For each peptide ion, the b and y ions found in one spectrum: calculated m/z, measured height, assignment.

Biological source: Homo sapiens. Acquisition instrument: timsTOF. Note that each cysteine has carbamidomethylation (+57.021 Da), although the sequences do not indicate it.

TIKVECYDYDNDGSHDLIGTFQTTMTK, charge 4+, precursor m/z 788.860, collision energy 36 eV
248.160 38 y2
343.234 31 b3
366.191 29 b6 2+
379.201 45 y3
442.302 51 b4
479.239 51 y8 2+
480.249 34 y4
505.237 30 b8 2+
571.345 71 b5
581.296 22 y5
644.282 33 b10 2+
709.355 24 y6
731.376 100 b6
818.904 49 y15 2+
856.423 30 y7
876.417 42 y16 2+
894.439 14 b7
933.439 57 y17 2+
956.886 56 b16 2+
957.471 31 y8
990.952 54 y18 2+
1009.466 80 b8
1013.428 6 b17 2+
1014.492 61 y9
1069.970 36 b18 2+
1072.484 38 y19 2+
1098.481 20 b19 2+
1129.997 34 y20 2+
1149.005 29 b20 2+
1240.661 5 y11
1287.556 6 b10

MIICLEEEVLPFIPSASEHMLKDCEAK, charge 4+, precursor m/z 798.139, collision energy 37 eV
358.216 35 b3
507.223 47 y4
518.247 21 b4
566.268 15 y9 2+
622.250 10 y5
631.331 6 b5
709.824 79 y12 2+
753.340 39 y13 2+
760.373 44 b6
801.866 39 y14 2+
858.408 51 y15 2+
863.429 15 y7
889.416 10 b7
931.942 31 y16 2+
980.469 100 y17 2+
1018.458 41 b8
1037.011 21 y18 2+
1117.527 41 b9
1131.529 15 y9
1342.163 26 b23 2+

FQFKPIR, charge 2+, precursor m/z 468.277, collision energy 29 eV
276.134 16 b2
288.203 8 y2
385.256 50 y3
513.351 47 y4
551.298 11 b4
660.419 100 y5
788.478 10 y6

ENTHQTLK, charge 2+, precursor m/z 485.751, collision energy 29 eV
260.197 100 y2
482.199 82 b4
489.303 77 y4
610.258 65 b5
626.362 84 y5
711.306 81 b6
727.410 55 y6
824.390 79 b7

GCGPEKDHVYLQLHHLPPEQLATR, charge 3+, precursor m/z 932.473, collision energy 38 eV
501.176 84 b5
581.322 45 y10 2+
588.346 49 y5
649.852 73 y11 2+
817.891 62 b14 2+
886.420 49 b15 2+
911.495 41 y8
942.962 66 b16 2+
1024.579 56 y9
1084.074 56 y18 2+
1311.150 100 b23 2+

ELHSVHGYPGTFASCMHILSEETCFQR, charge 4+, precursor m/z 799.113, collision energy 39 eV
303.178 42 y2
380.690 68 b7 2+
450.246 100 y3
462.222 49 b8 2+
539.259 55 b10 2+
566.293 32 b5
610.277 34 y4
703.352 52 b6
711.324 30 y5
760.374 83 b7
840.367 24 y6
855.873 65 y13 2+
899.389 73 y14 2+
923.437 30 b8
934.908 32 y15 2+
969.409 19 y7
1008.442 22 y16 2+
1020.490 32 b9
1056.442 16 y8
1087.477 23 y18 2+
1136.003 32 y19 2+
1169.526 34 y9
1325.627 24 b12
1419.669 34 y11

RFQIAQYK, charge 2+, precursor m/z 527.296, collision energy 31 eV
310.176 37 y2
432.235 32 b3
545.319 61 b4
616.357 100 b5
744.415 66 b6
897.483 23 y7
907.478 46 b7

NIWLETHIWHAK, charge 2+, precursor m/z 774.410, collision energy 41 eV
355.209 49 y3
414.214 11 b3
527.298 13 b4
541.288 53 y4
757.388 52 b6
791.431 100 y6
892.479 39 y7
894.447 29 b7
1007.531 20 b8
1021.521 51 y8
1134.605 14 y9
1320.685 6 y10

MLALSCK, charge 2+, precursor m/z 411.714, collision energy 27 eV
307.143 40 y2
394.175 93 y3
507.260 54 y4
516.285 100 b5
578.297 46 y5
676.316 64 b6
691.381 39 y6